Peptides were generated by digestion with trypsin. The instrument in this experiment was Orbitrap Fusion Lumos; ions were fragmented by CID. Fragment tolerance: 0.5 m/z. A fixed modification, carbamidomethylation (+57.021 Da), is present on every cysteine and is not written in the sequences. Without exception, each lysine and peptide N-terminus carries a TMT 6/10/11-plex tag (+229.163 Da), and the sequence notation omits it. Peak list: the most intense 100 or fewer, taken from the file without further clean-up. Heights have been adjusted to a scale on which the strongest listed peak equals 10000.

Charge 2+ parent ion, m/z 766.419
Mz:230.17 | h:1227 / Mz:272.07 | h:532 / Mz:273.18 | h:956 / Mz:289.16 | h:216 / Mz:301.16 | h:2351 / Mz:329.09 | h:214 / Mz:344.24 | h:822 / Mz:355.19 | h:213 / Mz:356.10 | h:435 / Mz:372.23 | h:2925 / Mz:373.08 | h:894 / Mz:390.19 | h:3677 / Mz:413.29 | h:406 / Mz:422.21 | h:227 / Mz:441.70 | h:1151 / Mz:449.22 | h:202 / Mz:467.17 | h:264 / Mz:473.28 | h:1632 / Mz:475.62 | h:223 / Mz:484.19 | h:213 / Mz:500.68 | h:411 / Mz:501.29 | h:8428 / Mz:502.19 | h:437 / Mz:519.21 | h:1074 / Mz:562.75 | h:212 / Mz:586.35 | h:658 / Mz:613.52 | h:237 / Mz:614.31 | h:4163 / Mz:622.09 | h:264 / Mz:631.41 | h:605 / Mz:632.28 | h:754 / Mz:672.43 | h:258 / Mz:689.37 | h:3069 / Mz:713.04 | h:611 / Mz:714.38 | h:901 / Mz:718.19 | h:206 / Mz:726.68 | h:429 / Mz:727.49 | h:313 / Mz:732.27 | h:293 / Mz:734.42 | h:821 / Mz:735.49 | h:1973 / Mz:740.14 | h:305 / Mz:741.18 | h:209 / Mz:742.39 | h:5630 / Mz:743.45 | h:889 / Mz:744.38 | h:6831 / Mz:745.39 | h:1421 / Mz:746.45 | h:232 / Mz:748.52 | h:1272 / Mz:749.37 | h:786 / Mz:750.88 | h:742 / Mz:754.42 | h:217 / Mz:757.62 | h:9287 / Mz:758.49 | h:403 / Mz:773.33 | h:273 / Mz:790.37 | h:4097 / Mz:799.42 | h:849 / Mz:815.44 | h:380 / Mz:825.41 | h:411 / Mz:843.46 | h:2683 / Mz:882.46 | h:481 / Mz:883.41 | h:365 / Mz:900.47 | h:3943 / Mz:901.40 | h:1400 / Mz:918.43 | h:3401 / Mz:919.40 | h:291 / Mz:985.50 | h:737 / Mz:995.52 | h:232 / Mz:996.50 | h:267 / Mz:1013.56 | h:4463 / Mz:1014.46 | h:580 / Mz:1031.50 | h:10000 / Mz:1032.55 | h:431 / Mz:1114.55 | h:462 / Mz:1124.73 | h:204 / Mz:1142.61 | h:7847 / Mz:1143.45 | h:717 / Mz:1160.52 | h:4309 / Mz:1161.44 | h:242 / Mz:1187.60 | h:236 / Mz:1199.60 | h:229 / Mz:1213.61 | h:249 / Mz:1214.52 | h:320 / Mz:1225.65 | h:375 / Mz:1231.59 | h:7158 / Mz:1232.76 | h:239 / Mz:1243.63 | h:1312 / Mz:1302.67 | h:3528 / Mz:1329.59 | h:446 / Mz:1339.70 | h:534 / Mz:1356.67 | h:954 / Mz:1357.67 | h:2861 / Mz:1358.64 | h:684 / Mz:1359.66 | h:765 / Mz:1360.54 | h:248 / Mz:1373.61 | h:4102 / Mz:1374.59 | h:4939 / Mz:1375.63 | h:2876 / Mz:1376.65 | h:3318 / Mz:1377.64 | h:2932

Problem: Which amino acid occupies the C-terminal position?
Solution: Arginine [R].

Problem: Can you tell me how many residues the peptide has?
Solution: A total of 12 residues.

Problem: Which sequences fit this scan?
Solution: AAELQTGLETNR (confidence 99%)

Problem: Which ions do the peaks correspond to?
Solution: y2-NH3 (272.07) | a1 (273.18) | y2 (289.16) | b1 (301.16) | a2 (344.24) | b2 (372.23) | b2 isotope (373.08) | y3 (390.19) | a3 (473.28) | b3 (501.29) | y4 (519.21) | a4 (586.35) | b4 (614.31) | y5 (632.28) | y6 (689.37) | a5 (714.38) | b5 (742.39) | b5 isotope (743.45) | p-H2O²⁺ (757.62) | y7-NH3 (773.33) | y7 (790.37) | a6 (815.44) | b6-H2O (825.41) | b6 (843.46) | b7-H2O (882.46) | b7 (900.47) | y8 (918.43) | y8 isotope (919.40) | b8-H2O (995.52) | b8-NH3 (996.50) | b8 (1013.56) | y9 (1031.50) | y9 isotope (1032.55) | b9 (1142.61) | y10 (1160.52) | y10 isotope (1161.44) | y11-H2O (1213.61) | y11-NH3 (1214.52) | b10-H2O (1225.65) | y11 (1231.59) | y11 isotope (1232.76) | b10 (1243.63) | b11-H2O (1339.70) | b11 (1357.67) | b11 isotope (1358.64)

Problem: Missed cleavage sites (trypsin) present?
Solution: There are none.

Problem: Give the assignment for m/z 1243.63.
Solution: m/z 1243.63 is labelled b10, which refers to the first 10 residues (AAELQTGLET), charge 1+.

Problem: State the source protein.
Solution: Centrosomal protein of 57 kDa (CEP57, Q86XR8), residues 231 to 242.